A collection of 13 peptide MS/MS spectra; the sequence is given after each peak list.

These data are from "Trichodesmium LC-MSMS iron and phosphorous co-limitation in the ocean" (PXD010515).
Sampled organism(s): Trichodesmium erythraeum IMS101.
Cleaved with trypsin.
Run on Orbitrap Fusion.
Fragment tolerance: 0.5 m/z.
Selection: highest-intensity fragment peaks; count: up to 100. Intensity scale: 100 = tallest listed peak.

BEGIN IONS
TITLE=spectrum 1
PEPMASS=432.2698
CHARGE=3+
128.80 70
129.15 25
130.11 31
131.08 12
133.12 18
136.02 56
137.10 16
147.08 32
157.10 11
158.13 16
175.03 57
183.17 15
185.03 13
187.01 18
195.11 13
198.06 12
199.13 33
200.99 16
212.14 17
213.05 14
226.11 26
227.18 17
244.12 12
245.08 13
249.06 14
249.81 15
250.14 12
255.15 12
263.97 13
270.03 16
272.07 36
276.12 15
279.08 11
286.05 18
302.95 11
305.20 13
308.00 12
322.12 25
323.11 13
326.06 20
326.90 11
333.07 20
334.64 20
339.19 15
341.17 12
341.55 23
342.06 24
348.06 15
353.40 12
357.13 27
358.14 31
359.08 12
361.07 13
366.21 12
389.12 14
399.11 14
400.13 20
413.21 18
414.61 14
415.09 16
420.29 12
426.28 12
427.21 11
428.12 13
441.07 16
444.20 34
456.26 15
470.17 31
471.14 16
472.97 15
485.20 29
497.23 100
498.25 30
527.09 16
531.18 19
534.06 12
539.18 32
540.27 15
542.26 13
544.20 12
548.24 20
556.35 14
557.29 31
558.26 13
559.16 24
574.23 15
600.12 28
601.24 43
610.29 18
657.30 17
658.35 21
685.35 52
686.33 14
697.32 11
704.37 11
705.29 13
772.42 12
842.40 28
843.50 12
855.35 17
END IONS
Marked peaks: y_1 175.03; y_2 272.07; y_4 497.23; y_5 610.29; y_7++ 413.21; b_2++ 136.02; b_3 357.13; b_5 557.29; b_5++ 279.08; b_6 685.35; y_3 or b_7++ 400.13; b_4 or y_8++ 470.17; y_4 iso1 498.25; b_5 iso1 558.26; b_6 iso1 686.33
ID: RLSISQIPKPR [0.99]
Precursor mass error: -0.4 ppm

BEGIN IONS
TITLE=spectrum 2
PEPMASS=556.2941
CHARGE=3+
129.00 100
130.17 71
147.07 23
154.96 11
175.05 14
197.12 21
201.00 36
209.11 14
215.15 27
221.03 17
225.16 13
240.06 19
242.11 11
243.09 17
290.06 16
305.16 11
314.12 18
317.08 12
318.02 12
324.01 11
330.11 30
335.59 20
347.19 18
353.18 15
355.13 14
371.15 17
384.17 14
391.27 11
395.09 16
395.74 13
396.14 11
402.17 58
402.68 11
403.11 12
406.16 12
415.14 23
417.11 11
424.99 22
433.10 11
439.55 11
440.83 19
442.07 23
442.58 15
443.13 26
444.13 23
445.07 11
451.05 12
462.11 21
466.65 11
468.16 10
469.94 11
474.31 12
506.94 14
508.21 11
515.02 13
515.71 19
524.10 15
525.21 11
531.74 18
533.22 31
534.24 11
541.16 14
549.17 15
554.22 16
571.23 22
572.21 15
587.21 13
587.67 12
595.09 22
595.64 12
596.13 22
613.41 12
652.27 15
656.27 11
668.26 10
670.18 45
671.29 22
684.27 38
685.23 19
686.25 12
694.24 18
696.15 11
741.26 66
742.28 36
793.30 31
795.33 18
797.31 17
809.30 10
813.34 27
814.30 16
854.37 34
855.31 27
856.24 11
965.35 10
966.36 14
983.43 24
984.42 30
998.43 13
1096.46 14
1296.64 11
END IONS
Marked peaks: y_1 147.07; y_3 347.19; y_4 462.11; y_5 533.22; y_6 670.18; y_6++ 335.59; y_7 741.26; y_8 854.37; y_9 983.43; y_10 1096.46; y_10++ 549.17; y_11++ 613.41; y_12 1296.64; b_2 242.11; b_5 571.23; b_6 684.27; b_7 813.34; y_1-H2O 129.00; y_3-NH3 330.11; b_3-H2O 353.18; b_5-NH3 554.22; b_7-H2O 795.33; a_6 656.27; b_3 or y_7++ 371.15; y_5 iso1 534.24; y_6 iso1 671.29; b_6 iso1 685.23; y_7 iso1 742.28; b_7 iso1 814.30
ID: KIEAEIEIAHADAEK [0.99]
Precursor mass error: +1.9 ppm

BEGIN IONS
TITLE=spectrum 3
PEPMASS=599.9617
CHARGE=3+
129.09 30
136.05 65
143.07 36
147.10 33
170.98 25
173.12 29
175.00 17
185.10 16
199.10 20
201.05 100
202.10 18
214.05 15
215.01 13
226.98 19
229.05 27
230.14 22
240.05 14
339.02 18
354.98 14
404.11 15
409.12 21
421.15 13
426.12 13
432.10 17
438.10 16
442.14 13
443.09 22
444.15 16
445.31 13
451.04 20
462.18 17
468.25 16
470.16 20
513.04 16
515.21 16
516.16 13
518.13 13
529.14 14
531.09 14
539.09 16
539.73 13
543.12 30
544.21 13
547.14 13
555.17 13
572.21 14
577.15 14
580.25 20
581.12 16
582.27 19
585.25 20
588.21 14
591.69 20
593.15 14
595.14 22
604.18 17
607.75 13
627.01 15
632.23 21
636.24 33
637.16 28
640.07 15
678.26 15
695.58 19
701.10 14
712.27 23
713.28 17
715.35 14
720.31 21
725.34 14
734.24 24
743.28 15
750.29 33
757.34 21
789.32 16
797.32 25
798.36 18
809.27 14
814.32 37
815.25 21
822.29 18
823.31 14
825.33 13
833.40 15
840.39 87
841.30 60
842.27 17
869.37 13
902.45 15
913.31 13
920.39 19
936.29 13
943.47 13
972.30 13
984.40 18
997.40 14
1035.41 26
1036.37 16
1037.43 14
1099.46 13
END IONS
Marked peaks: y_1 147.10; y_7 913.31; y_9 1099.46; b_2 170.98; y_1-H2O 129.09; a_2 143.07; b_9++ or y_11+++ 443.09; y_4 or b_6 585.25; y_6 or b_8 814.32; b_10 or y_8 984.40; immonium Y 136.05
ID: VAGDELNDAVTQYM[Oxidation]KK [0.90]
Precursor mass error: +1.0 ppm

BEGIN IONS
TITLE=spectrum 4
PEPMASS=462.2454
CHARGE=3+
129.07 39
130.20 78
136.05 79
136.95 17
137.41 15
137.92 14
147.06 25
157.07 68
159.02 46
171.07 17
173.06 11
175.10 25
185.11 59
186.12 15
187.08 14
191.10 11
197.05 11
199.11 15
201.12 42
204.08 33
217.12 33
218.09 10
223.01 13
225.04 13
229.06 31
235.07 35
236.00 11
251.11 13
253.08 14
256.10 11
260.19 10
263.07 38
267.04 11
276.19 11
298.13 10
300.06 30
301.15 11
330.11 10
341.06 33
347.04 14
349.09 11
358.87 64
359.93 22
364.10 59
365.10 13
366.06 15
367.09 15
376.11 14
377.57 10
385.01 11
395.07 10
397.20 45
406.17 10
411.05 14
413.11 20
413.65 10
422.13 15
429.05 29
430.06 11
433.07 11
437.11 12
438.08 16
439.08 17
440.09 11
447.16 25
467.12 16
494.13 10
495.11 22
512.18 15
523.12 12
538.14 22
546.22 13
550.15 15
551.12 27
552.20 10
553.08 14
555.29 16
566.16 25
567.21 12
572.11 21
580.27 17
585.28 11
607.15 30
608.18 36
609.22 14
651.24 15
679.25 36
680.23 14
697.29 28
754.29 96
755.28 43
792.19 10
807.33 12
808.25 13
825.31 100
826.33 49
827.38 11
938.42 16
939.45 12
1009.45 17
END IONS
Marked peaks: y_1 147.06; y_2 260.19; y_3 397.20; y_4 512.18; y_6 697.29; y_6++ 349.09; y_7 754.29; y_7++ 377.57; y_8 825.31; y_8++ 413.11; y_9 938.42; y_10 1009.45; b_2 263.07; b_3 376.11; b_4 447.16; b_9++ 437.11; y_1-H2O 129.07; b_8-H2O++ 364.10; a_2 235.07; y_7 iso1 755.28; y_8 iso1 826.33; y_9 iso1 939.45
ID: FDIALAGGQDHLK [0.99]
Precursor mass error: -0.2 ppm

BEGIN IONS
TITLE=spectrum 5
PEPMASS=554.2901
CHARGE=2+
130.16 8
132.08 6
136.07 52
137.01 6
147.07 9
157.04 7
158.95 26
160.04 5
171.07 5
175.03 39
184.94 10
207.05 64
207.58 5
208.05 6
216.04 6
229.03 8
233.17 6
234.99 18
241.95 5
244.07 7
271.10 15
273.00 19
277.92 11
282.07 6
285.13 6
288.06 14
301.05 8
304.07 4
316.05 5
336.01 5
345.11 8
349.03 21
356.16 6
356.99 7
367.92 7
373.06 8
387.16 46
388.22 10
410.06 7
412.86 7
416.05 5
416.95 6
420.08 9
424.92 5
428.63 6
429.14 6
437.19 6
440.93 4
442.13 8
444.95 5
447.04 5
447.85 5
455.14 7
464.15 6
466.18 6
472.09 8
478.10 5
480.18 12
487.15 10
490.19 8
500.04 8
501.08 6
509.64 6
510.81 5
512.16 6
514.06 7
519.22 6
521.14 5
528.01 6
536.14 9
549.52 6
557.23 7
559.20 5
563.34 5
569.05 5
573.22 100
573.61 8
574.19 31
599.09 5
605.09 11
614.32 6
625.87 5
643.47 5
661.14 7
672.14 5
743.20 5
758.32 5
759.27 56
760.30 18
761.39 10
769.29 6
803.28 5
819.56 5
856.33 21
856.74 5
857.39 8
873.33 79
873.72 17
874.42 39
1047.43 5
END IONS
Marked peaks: y_1 175.03; y_2 288.06; y_3 387.16; y_4 573.22; y_5 759.27; y_6 873.33; b_2 234.99; b_3 349.03; y_1-H2O 157.04; y_2-NH3 271.10; y_6-NH3 856.33; b_6-NH3 803.28; a_2 207.05; immonium Y 136.07; immonium W 158.95; y_3 iso1 388.22; y_5 iso1 760.30
ID: AYNWWVIR [0.99]
Precursor mass error: -0.5 ppm

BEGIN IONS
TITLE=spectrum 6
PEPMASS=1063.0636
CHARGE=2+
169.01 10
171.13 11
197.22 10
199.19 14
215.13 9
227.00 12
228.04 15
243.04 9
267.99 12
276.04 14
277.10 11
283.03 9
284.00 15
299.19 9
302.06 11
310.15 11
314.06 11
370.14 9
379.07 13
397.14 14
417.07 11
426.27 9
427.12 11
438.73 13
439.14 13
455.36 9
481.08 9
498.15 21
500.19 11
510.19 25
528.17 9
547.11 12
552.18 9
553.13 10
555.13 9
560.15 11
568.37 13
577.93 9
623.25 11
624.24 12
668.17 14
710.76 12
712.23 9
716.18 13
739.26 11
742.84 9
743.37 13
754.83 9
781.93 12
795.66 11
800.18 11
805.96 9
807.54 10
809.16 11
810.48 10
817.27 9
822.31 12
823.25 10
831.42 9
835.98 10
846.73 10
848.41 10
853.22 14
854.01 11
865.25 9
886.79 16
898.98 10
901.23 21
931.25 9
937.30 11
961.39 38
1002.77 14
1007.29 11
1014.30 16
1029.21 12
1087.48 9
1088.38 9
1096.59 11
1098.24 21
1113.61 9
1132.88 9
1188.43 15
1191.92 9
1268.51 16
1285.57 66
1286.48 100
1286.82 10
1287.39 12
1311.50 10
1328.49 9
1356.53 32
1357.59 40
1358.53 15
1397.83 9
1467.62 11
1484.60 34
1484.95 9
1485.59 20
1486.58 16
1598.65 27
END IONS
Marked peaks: y_3 498.15; y_5 739.26; y_6 853.22; y_8 1087.48; y_9 1188.43; y_10 1285.57; y_11 1356.53; y_12 1484.60; y_12++ 742.84; b_2 227.00; b_4 427.12; b_5 528.17; y_3-NH3 481.08; y_10-NH3 1268.51; y_12-NH3 1467.62; b_5-H2O 510.19; b_6-H2O 623.25; b_8-H2O 822.31; a_5 500.19
ID: LLEATIQAPTSFNIQHWR [0.99]
Precursor mass error: +0.5 ppm

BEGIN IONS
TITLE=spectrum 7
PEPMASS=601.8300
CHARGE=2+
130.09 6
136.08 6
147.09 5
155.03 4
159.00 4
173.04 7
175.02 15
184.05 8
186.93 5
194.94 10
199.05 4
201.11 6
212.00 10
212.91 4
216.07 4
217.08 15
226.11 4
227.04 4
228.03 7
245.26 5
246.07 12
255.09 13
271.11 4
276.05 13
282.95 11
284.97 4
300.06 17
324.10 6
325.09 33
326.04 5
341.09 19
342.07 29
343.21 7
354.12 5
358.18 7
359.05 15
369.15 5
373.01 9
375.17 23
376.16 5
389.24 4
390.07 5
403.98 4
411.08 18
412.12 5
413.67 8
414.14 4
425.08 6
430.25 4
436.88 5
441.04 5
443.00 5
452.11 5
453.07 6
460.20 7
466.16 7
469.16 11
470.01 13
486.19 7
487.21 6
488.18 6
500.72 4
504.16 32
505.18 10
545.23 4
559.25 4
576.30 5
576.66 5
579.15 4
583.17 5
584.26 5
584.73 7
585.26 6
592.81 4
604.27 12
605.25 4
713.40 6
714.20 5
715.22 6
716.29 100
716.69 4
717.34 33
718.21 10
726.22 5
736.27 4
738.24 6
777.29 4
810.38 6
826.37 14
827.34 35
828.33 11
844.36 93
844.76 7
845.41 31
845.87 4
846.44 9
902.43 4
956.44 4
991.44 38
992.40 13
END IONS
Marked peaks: y_1 175.02; y_3 375.17; y_4 504.16; y_6 716.29; y_7 844.36; y_8 991.44; b_2 212.00; b_3 359.05; b_7 828.33; y_2-NH3 271.11; y_4-H2O 486.19; y_5-H2O 585.26; y_7-H2O 826.37; y_7-NH3 827.34; b_2-NH3 194.94; b_3-H2O 341.09; b_3-NH3 342.07; b_4-H2O 469.16; b_4-NH3 470.01; b_5-NH3 583.17; b_7-H2O 810.38; a_2 184.05; y_3 iso1 376.16; y_4 iso1 505.18; y_8 iso1 992.40
ID: NPFQIVESLR [0.99]
Precursor mass error: -0.1 ppm

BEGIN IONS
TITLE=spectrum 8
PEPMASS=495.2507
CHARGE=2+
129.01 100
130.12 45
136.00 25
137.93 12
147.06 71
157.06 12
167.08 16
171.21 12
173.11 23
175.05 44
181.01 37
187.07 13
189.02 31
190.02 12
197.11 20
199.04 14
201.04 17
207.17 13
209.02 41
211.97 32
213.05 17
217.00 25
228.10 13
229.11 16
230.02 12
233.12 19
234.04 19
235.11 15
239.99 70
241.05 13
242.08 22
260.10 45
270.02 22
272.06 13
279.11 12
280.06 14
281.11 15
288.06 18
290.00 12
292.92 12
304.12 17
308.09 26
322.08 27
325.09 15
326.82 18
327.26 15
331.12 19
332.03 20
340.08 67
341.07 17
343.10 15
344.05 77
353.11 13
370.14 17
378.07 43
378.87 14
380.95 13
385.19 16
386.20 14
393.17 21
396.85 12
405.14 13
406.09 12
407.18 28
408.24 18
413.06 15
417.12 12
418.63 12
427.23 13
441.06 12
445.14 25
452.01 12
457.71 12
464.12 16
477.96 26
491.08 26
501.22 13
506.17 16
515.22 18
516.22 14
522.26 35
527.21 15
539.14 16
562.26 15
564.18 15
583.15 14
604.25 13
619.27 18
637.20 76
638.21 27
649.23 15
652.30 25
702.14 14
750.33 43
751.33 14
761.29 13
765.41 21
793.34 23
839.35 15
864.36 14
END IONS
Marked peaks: y_1 147.06; y_2 260.10; y_3 407.18; y_4 522.26; y_5 637.20; y_6 750.33; b_2 239.99; b_3 353.11; b_5 583.15; y_1-H2O 129.01; y_2-H2O 242.08; y_5-H2O 619.27; a_2 211.97; a_3 325.09; y_5 iso1 638.21; y_6 iso1 751.33
ID: [Gln->pyro-Glu]-QQIDDFIK [0.99]
Precursor mass error: +0.3 ppm

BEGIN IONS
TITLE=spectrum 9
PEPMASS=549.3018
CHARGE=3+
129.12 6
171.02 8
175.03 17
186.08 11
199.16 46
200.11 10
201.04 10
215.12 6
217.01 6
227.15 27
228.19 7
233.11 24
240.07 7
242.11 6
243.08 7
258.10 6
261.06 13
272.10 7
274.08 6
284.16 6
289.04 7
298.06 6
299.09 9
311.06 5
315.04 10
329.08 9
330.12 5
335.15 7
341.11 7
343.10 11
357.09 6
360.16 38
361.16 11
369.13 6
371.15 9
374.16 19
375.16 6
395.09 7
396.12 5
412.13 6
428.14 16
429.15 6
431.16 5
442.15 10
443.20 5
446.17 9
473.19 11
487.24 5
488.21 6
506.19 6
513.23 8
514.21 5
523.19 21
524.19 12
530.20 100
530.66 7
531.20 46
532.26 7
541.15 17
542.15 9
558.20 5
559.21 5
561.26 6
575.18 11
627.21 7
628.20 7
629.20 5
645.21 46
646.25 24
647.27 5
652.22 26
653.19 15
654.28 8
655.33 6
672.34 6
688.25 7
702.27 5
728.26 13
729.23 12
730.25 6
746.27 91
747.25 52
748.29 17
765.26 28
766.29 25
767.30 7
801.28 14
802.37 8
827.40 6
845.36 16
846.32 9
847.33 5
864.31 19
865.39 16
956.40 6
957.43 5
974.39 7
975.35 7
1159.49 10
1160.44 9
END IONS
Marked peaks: y_1 175.03; y_2 289.04; y_3 360.16; y_4 473.19; y_5 530.20; y_6 645.21; y_7 746.27; y_8 845.36; y_9 974.39; y_11 1159.49; b_2 227.15; b_3 374.16; b_4 487.24; b_6 672.34; b_7 801.28; y_2-NH3 272.10; y_3-NH3 343.10; y_5-NH3 513.23; y_6-H2O 627.21; y_8-H2O 827.40; y_9-H2O 956.40; a_2 199.16; y_3 iso1 361.16; b_3 iso1 375.16; y_6 iso1 646.25; y_7 iso1 747.25; b_7 iso1 802.37; y_8 iso1 846.32; y_11 iso1 1160.44
ID: IIFLGQEVTDGLANR [0.99]
Precursor mass error: +0.0 ppm

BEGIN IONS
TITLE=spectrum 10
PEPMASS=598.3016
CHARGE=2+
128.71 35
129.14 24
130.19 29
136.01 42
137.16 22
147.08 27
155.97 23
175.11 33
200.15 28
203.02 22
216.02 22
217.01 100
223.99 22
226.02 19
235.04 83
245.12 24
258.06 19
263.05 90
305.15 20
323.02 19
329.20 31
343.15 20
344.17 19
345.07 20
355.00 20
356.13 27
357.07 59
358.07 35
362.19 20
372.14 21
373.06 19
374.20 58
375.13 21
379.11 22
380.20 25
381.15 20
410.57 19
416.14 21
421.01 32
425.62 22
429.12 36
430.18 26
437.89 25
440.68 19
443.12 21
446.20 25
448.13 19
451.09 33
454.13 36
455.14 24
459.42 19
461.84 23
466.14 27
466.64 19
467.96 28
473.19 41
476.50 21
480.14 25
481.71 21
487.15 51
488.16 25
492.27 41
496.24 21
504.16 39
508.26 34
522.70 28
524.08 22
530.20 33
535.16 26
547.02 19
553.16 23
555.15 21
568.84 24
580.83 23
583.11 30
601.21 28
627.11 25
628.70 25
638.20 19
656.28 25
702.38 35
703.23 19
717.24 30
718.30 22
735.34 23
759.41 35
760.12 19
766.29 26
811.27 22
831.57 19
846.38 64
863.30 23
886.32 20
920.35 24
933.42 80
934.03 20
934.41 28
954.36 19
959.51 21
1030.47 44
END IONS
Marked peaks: y_1 147.08; y_3 374.20; y_4 487.15; y_6 702.38; y_7 759.41; y_7++ 380.20; y_8 846.38; y_9 933.42; b_2 263.05; b_2-H2O 245.12; a_2 235.04; y_3 iso1 375.13; y_6 iso1 703.23
ID: FDSSGSQINLK [0.99]
Precursor mass error: +0.5 ppm

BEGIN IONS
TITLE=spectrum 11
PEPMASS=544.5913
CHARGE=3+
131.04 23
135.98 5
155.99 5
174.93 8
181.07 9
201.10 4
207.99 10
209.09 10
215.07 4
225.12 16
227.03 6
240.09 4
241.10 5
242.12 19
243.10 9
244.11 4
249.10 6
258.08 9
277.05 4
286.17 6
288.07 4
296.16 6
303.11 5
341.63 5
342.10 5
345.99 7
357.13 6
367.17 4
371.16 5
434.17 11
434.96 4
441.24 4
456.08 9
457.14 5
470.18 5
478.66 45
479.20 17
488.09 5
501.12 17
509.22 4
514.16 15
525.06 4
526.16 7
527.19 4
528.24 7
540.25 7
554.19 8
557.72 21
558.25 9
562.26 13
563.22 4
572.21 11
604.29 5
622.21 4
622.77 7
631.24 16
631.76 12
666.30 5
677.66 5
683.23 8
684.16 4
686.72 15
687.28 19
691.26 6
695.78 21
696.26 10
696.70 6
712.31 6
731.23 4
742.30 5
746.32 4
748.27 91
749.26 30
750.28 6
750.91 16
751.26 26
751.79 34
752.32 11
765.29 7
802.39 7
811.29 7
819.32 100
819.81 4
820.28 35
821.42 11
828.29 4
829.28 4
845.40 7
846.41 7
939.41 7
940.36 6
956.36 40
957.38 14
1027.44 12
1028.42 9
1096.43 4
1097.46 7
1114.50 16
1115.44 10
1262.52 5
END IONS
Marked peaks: y_2 303.11; y_3 434.17; y_4 562.26; y_5 691.26; y_6 748.27; y_7 819.32; y_8 956.36; y_8++ 478.66; y_9 1027.44; y_9++ 514.16; y_10 1114.50; y_10++ 557.72; y_11++ 631.24; y_12++ 695.78; b_2 242.12; b_3 371.16; y_2-NH3 286.17; y_8-NH3 939.41; y_10-H2O 1096.43; y_10-NH3 1097.46; y_13-H2O++ 750.91; b_2-NH3 225.12; b_4-NH3 or y_13-H2O+++ 501.12; y_12-NH3++ or y_12-H2O++ 687.28; y_4 iso1 563.22; y_6 iso1 749.26; y_8 iso1 957.38; y_9 iso1 1028.42; y_10 iso1 1115.44
ID: LQEFSAHAGEQMQR [0.99]
Precursor mass error: -0.1 ppm

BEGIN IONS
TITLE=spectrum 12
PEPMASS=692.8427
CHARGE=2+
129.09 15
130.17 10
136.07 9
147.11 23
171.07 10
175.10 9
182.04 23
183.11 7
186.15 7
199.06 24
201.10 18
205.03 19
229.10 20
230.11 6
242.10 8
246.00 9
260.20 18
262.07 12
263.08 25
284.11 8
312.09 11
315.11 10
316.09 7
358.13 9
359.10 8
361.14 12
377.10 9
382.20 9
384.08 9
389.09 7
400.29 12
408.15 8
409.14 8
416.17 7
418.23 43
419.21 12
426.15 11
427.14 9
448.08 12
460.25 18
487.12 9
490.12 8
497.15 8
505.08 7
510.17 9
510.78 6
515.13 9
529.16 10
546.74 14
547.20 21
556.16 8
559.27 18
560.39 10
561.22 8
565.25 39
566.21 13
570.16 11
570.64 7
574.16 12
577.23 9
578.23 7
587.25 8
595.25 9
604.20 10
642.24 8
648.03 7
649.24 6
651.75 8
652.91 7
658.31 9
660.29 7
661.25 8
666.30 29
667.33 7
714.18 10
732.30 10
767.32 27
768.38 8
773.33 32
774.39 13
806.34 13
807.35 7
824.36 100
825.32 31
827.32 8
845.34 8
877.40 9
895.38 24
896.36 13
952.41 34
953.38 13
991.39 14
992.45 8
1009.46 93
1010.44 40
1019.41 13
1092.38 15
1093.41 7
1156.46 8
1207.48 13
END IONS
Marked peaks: y_1 147.11; y_2 260.20; y_3 361.14; y_4 418.23; y_5 565.25; y_6 666.30; y_7 767.32; y_8 824.36; y_9 895.38; y_10 952.41; y_11 1009.46; y_12 1156.46; b_2 229.10; b_5 490.12; y_1-H2O 129.09; y_2-H2O 242.10; y_5-H2O 547.20; y_8-H2O 806.34; y_9-H2O 877.40; b_3-H2O 358.13; a_2 201.10; y_4 iso1 419.21; y_5 iso1 566.21; y_6 iso1 667.33; y_7 iso1 768.38; y_8 iso1 825.32; y_9 iso1 896.36; y_10 iso1 953.38; y_11 iso1 1010.44
ID: IDM[Oxidation]GGAGTTFGTIK [0.99]
Precursor mass error: +0.3 ppm

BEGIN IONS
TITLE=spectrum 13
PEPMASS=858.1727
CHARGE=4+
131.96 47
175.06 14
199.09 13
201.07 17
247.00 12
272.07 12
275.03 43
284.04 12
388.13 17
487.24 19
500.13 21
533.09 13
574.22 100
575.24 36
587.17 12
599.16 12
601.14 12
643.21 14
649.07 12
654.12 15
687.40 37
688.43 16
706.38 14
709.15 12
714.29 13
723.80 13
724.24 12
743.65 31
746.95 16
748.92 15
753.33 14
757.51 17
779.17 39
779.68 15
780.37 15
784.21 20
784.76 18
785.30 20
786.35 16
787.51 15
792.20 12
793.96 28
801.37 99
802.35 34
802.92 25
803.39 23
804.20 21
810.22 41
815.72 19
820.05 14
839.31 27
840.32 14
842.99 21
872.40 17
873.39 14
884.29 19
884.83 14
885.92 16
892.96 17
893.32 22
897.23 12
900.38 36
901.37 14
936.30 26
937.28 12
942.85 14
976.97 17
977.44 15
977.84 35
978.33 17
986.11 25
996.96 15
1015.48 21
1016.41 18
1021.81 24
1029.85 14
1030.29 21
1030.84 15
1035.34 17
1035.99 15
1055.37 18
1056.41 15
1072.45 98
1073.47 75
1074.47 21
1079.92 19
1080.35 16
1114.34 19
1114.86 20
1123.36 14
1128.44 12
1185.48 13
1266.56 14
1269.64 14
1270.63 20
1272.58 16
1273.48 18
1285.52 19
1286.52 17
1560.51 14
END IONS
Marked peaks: y_1 175.06; y_3 388.13; y_4 487.24; y_5 574.22; y_6 687.40; y_7 801.37; y_8 900.38; y_9 1015.48; y_10 1072.45; y_11 1185.48; y_12 1272.58; b_2 275.03; b_13++ 723.80; b_19++ 1029.85; y_2-NH3 272.07; b_5-H2O 601.14; b_10-NH3 1080.35; a_2 247.00; y_5 iso1 575.24; y_6 iso1 688.43; y_7 iso1 802.35; y_8 iso1 901.37; y_9 iso1 1016.41; y_10 iso1 1073.47
ID: NC[Carbamidomethyl]PSC[Carbamidomethyl]NGLGHLVHLPGESEVSIGDVNLSVVNR [0.99]
Precursor mass error: +1.5 ppm